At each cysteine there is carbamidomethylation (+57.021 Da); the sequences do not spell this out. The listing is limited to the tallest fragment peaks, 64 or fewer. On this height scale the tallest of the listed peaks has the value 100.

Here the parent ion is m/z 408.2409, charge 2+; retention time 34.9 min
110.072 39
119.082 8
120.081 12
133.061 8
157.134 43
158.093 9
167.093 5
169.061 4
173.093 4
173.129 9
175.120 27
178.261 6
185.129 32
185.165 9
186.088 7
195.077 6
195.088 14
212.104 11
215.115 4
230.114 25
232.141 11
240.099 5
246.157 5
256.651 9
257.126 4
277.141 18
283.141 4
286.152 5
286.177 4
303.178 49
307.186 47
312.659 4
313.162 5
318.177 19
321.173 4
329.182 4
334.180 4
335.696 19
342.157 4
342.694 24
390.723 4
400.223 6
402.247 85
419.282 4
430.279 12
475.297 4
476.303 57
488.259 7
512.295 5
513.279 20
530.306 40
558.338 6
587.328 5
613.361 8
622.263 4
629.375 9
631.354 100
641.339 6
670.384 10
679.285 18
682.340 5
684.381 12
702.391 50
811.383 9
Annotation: {"y1": 175.120, "y2": 232.141, "y3": 303.178, "y4": 402.247, "y5": 530.306, "y6": 631.354, "y7": 702.391, "b2": 185.129, "b3": 286.177, "y1-NH3": 158.093, "y2-NH3": 215.115, "y3-NH3": 286.152, "y5-NH3": 513.279, "y7-H2O": 684.381, "y7-H2O++": 342.694, "a2": 157.134, "int AT": 173.093, "int TQ-H2O": 212.104, "int TQ": 230.114, "int TQV": 329.182, "int ATQV": 400.223}
Peptide: LATQVAGR - secure, 99%
Modifications: none | Error: +1.4 ppm | Bonds covered: 7 of 7 | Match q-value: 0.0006 | From protein: Probable sugar ABC transporter, substrate-binding protein (RHE_CH00082, Q2KE28) | Position in protein: 78-85 | Species: Rhizobium etli | Stretches of unproven order: none

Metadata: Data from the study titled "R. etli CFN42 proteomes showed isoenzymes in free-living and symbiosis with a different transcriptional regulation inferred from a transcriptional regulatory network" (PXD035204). The sample was obtained from Rhizobium etli CFN 42. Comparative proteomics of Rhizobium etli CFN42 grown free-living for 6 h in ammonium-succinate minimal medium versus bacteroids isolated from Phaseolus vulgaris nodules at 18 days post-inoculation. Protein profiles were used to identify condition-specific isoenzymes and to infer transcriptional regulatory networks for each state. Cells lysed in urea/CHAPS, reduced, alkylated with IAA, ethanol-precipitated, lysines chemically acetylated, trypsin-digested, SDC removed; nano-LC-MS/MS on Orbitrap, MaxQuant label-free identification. Conditions of this sample: strain: CFN42; material: free-living cells; setting: free-living culture; time: 6 h growth; medium: minimal medium with ammonium chloride and succinate. The proteins underwent trypsin digestion. Precursors were fragmented using HCD; instrument: LTQ.